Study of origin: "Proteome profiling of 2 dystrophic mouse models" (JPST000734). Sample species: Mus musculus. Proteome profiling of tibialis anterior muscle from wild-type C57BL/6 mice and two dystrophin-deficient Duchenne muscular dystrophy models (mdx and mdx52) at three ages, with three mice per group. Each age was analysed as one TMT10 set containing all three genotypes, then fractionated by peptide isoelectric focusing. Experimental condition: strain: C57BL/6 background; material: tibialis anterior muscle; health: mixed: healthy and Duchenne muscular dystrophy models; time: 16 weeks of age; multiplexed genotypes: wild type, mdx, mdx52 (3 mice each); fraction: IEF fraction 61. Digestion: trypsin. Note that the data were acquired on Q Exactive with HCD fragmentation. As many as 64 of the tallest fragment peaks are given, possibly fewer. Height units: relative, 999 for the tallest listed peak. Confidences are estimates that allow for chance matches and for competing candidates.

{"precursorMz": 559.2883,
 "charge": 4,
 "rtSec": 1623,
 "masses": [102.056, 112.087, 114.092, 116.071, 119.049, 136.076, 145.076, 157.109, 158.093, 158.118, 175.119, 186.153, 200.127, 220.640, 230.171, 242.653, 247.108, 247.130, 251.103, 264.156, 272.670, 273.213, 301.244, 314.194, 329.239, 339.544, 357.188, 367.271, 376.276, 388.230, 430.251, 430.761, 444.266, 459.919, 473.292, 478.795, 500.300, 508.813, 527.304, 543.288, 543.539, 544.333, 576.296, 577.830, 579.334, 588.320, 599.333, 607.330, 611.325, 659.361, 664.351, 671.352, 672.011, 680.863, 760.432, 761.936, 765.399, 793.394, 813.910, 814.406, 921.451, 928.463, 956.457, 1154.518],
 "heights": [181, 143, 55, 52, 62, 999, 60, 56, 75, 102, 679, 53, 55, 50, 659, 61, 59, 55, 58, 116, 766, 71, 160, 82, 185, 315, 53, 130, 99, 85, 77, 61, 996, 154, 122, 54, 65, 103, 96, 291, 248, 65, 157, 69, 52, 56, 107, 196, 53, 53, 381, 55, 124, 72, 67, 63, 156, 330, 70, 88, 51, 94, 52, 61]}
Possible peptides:
* (+229.16)-VDYGEYM(+15.99)DK(+229.16)N(+0.98)NVRR 99%
Formula: C90[13C]8H154N24[15N]2O31S
Mass error: +1.7 ppm
Matched intensity: 77%
Backbone bonds with an ion: 10 of 13
Source protein: Single-stranded DNA-binding protein, mitochondrial (Ssbp1, Q9CYR0)
Organism: Mus musculus
Precursor neutral mass: 2233.124 Da
Residues whose order the peaks leave open: M7-D8, N11-R13
Peaks accounted for: 175.12 (y1 +R), 544.33 (y4 +NVR), 272.67 (y4^2+), 659.36 (y5 +N(+0.98)), 508.81 (y6^2+ +K(+229.16)), 339.54 (y6^3+), 814.41 (y11^2+), 329.24 (b1 +(+229.16)-V), 444.27 (b2 +D), 607.33 (b3 +Y), 664.35 (b4 +G), 793.39 (b5 +E), 956.46 (b6 +Y), 157.11 (y1-H2O), 158.09 (y1-NH3), 314.19 (y2-NH3), 527.30 (y4-NH3), 264.16 (y4-NH3^2+), 500.30 (y6-NH3^2+), 1154.52 (b8-CH4SO), 301.24 (a1), 579.33 (a3), 765.40 (a5), 928.46 (a6), 543.29 (p-CH4SO^4+), 473.29 (int(DK(+229.16))), 588.32 (int(DK(+229.16)N(+0.98))), 102.06 (imm. E), 112.09 (imm. R-NH3), 136.08 (imm. Y), 230.17 (tag ion), 543.54 (p-CH4SO^4+ isotope)